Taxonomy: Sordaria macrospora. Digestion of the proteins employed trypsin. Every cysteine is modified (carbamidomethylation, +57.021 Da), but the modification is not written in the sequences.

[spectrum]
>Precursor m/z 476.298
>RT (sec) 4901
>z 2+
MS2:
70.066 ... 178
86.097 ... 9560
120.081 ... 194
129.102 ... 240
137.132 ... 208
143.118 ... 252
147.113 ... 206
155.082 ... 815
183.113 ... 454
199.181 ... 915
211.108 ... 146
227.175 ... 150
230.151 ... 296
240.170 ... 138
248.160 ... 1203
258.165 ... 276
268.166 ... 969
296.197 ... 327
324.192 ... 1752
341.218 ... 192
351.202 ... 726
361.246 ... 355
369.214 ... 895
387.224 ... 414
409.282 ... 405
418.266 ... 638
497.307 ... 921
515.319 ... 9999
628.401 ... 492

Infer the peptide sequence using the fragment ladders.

A neutral mass of 950.581 Da follows from the precursor at m/z 476.298 with charge 2+.

Reading the y ions from the C-terminus, with water plus a proton (19.018) as the start:
y1 147.113: +128.095 = K
y2 248.160: +101.047 = T
y3 361.246: +113.086 = L/I
y4 418.266: +57.020 = G
y5 515.319: +97.053 = P
y6 628.401: +113.082 = L/I
Subtracting the last y ion from MH+: 323.19 = an unassigned stretch

Beginning at a proton (1.007), read the b ions from the N-terminus:
b(n) 211.108: +210.101 = an unassigned stretch
b(n) 324.192: +113.084 = L/I

Sequence with mass gaps: {210.101}LLPGLTK. Read L as L or I.

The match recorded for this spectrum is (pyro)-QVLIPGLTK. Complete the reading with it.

- (pyro)-QV: calculated 210.100, observed 210.101
Peptide mass: 950.580 Da (calculated).

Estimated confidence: almost certain, 99%
Annotation: 147.11 y1, 248.16 y2, 361.25 y3, 418.27 y4, 515.32 y5, 258.17 y5 2+, 628.40 y6, 211.11 b2, 324.19 b3, 129.10 y1-H2O, 230.15 y2-H2O, 497.31 y5-H2O, 183.11 a2, 296.20 a3, 155.08 internal PG, 199.18 internal LI-CO, 227.18 internal LI, 268.17 internal IPG, 369.21 internal PGLT, 70.07 P immonium, 86.10 L/I immonium